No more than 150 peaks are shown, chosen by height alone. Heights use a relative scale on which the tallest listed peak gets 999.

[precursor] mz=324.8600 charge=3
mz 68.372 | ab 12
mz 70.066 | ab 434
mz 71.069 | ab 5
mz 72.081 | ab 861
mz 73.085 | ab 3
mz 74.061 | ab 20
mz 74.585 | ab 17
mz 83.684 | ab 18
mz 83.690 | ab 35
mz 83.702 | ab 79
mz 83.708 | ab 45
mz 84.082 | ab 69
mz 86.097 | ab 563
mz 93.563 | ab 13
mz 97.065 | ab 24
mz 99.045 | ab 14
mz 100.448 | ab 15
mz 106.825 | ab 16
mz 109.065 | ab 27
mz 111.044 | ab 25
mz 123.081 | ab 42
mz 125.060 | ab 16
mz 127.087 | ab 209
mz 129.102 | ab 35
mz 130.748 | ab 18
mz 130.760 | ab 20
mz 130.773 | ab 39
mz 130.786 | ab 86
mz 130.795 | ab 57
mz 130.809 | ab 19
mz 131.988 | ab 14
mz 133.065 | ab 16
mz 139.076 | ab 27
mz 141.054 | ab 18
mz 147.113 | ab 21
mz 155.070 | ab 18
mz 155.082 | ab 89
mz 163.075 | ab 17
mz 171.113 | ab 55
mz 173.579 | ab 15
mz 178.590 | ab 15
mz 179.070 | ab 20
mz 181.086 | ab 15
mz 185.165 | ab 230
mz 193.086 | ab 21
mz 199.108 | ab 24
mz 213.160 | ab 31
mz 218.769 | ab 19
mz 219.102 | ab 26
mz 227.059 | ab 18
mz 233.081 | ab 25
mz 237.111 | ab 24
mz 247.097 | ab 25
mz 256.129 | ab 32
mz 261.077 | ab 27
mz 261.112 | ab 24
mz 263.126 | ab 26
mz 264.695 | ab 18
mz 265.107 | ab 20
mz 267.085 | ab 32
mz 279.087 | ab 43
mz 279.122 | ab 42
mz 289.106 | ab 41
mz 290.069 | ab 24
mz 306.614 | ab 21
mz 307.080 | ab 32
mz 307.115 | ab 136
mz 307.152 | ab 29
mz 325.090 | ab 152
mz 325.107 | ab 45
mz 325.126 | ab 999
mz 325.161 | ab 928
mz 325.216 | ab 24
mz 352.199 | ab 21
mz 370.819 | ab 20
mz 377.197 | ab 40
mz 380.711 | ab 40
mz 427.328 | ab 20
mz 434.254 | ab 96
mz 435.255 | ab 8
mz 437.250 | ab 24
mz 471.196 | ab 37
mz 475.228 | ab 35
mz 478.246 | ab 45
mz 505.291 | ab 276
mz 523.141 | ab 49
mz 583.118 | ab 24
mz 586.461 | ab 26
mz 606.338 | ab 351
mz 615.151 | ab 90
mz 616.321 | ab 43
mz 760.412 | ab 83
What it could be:
  VLGPTAMRK, 99%
Modified residues: none; Chemical formula: C42H77N13O11S; Theoretical neutral mass: 971.5586 Da; Matched intensity: 47%; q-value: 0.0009; Protein match: Myeloperoxidase (MPO, P05164); Location: 466-474; Species: Homo sapiens
Peak annotations: 147.113 y1; 74.061 y1^2; 434.254 y3; 505.291 y4; 606.338 y5; 352.199 y6^2; 760.412 y7; 380.711 y7^2; 437.250 y8^2; 213.160 b2; 129.102 y1-18; 185.165 a2; 127.087 GP-28 internal; 155.082 GP internal; 171.113 LG internal; 199.108 PT internal; 256.129 GPT internal; 70.066 Imm-P; 72.081 Imm-V; 84.082 Imm-K-17; 86.097 Imm-L/I; 71.069 Imm-P 13C; 73.085 Imm-V 13C; 435.255 y3 13C

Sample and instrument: The sample material stems from Homo sapiens. Conditions of this sample: material: leukemic blasts; clinical group: acute myeloid leukemia; extract: MHC class I peptides. No protease digestion was performed before the peptides were measured. Instrument = Q Exactive HF.